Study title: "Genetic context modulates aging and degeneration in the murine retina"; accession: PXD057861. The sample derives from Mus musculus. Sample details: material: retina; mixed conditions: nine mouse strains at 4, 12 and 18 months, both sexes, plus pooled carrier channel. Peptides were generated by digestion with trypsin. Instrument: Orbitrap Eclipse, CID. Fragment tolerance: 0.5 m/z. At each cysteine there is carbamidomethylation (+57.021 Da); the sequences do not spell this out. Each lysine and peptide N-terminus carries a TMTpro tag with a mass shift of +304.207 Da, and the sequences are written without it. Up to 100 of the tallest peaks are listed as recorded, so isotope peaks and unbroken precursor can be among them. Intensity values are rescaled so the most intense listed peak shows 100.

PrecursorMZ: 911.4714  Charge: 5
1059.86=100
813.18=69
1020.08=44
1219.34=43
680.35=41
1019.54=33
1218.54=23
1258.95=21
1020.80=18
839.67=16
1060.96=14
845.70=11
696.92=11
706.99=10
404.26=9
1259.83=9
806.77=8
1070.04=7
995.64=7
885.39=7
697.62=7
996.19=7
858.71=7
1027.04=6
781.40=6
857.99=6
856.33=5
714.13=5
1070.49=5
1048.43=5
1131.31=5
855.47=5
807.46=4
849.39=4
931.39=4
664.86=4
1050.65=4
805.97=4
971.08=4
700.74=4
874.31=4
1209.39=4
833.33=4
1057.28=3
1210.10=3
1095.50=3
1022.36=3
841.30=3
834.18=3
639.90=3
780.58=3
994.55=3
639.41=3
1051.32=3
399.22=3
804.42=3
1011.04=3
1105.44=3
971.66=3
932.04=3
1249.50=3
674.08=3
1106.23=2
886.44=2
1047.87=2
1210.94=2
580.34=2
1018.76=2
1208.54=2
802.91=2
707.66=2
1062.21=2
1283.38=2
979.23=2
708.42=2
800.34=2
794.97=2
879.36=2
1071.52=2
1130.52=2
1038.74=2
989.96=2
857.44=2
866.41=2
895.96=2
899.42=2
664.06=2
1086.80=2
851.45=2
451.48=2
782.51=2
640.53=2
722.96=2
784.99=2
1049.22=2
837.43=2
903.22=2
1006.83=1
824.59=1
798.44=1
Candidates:
1. VPQESKDPAEGN(deam)GAQPEATPGDGDKPEETQEK 0.90
2. VPQ(deam)ESKDPAEGNGAQPEATPGDGDKPEETQEK 0.05
The site of the modification is ambiguous.
Modified residues: deamidation on N12 | Chemical formula: C169[13C]28H314N42[15N]8O71 | Precursor mass error: +0.2 ppm | Share of listed intensity explained: 38% | Bonds covered: 5 of 31 | From protein: Neutral alpha-glucosidase AB (Ganab, Q8BHN3) | Location: 186-217 | Measured neutral mass: 4552.321 Da
Annotation (top candidate): 580.34 y2; 1019.54 y13++; 1218.54 y17++; 813.18 y17+++; 404.26 b1; 696.92 b7++; 1059.86 b15++; 1258.95 b19++; 845.70 b10++ or b5